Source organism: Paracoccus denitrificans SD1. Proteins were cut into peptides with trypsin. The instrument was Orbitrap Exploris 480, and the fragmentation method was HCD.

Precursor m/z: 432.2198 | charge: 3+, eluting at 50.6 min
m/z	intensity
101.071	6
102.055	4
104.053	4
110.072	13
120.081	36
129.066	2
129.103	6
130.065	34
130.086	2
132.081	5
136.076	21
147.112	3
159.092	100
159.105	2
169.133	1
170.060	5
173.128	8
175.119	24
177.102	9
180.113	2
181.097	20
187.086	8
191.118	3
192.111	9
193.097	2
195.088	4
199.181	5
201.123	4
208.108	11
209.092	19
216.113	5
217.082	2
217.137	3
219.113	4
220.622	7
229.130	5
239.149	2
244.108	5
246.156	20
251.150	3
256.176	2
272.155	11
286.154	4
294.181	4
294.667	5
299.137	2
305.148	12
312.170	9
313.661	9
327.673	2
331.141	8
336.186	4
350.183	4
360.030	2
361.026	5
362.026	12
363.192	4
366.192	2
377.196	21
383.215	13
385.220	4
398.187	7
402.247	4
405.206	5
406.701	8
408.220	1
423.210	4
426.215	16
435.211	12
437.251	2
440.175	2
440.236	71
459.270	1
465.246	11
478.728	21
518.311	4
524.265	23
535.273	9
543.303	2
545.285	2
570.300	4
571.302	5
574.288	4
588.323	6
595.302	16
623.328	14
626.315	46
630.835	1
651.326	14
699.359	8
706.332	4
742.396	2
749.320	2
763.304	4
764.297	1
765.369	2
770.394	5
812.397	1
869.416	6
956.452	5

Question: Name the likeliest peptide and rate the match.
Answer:
- QPLSGWWGHAR	0.99

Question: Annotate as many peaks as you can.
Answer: 175.119 -> y1, 246.156 -> y2, 383.215 -> y3, 192.111 -> y3^2, 440.236 -> y4, 220.622 -> y4^2, 626.315 -> y5, 313.661 -> y5^2, 812.397 -> y6, 406.701 -> y6^2, 869.416 -> y7, 435.211 -> y7^2, 956.452 -> y8, 478.728 -> y8^2, 535.273 -> y9^2, 229.130 -> y2-NH3, 366.192 -> y3-NH3, 423.210 -> y4-NH3, 305.148 -> y5-NH3^2, 398.187 -> y6-NH3^2, 208.108 -> b2-H2O, 209.092 -> b2-NH3, 408.220 -> b4-H2O, 465.246 -> b5-H2O, 651.326 -> b6-H2O, 101.071 -> a1, 426.215 -> precursor-H2O^3, 173.128 -> internal-LS-CO, 195.088 -> internal-GH, 201.123 -> internal-LS, 216.113 -> internal-GW-CO, 244.108 -> internal-GW, 331.141 -> internal-SGW, 110.072 -> immonium H, 159.092 -> immonium W

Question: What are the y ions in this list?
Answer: y1, y2, y3, y4, y5, y6, y7, y8 and y9.

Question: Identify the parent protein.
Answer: Kynureninase (kynU, A1B5B3), residues 249 to 259.